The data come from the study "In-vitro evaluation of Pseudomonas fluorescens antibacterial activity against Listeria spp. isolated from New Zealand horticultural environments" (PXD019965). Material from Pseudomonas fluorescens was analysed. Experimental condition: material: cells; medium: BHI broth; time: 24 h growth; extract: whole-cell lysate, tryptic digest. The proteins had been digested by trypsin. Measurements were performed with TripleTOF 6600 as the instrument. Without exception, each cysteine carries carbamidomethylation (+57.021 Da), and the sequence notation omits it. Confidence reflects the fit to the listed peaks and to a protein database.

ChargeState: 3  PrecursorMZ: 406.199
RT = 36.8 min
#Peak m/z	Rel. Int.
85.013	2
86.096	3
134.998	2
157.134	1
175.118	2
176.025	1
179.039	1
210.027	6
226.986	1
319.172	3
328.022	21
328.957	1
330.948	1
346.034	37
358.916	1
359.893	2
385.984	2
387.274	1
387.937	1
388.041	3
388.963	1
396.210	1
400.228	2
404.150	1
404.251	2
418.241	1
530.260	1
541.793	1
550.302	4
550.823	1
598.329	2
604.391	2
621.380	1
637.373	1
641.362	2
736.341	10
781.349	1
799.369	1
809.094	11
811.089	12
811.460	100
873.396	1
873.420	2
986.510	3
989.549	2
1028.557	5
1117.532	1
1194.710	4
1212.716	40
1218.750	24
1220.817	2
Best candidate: VMLHGCTVGSR (highly likely, 90%)
Chemical formula: C49H85N17O15S2; Bonds covered: 6 of 10; Neutral mass: 1215.575 Da
Assigned peaks:
  86.096 L/I immonium
  175.118 y1
  319.172 y3
  400.228 y4-H2O
  418.241 y4
  736.341 y7
  781.349 b7-H2O
  799.369 b7
  873.396 y8
  1117.532 y10